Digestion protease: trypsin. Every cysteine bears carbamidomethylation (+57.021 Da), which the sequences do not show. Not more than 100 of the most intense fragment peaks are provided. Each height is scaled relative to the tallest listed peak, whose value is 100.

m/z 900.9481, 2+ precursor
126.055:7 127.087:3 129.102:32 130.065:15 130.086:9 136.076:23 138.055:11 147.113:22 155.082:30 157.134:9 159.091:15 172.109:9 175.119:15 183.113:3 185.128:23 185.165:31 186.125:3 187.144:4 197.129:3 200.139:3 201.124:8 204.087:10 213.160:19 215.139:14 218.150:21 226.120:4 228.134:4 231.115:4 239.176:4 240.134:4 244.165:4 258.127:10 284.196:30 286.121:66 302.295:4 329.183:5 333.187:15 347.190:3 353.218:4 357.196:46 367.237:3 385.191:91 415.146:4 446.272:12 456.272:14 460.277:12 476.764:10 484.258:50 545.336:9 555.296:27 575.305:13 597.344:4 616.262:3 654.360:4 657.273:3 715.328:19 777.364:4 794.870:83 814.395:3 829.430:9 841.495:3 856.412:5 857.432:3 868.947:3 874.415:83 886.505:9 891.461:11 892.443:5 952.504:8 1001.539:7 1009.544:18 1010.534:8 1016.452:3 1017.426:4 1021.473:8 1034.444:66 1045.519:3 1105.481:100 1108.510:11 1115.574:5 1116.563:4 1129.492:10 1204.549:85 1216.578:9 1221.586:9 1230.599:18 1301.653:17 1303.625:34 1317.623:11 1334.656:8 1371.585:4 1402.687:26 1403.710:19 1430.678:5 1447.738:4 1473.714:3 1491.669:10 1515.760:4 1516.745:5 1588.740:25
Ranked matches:
#1 VIPGMVVACPSDDIEAK - high
Mods: only the fixed ones | Precursor error: +1.0 ppm | Bonds covered: 14 of 16 | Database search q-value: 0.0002 | Order not shown by the fragments: V1-I2, S11-D12
What each peak is: 147.113 (y1), 218.150 (y2), 347.190 (y3), 460.277 (y4), 575.305 (y5), 777.364 (y7), 874.415 (y8), 1034.444 (y9), 1105.481 (y10), 1204.549 (y11), 1303.625 (y12), 1491.669 (y14), 1588.740 (y15), 794.870 (y15++), 213.160 (b2), 367.237 (b4), 597.344 (b6), 129.102 (y1-H2O), 130.086 (y1-NH3), 200.139 (y2-H2O), 201.124 (y2-NH3), 329.183 (y3-H2O), 856.412 (y8-H2O), 1017.426 (y9-NH3), 185.165 (a2), 892.443 (precursor-NH3++), 127.087 (int. PG-CO), 155.082 (int. PG), 231.115 (int. MV), 286.121 (int. PGM), 385.191 (int. PGMV), 415.146 (int. PSDD), 484.258 (int. PGMVV), 555.296 (int. PGMVVA), 657.273 (int. PSDDIE)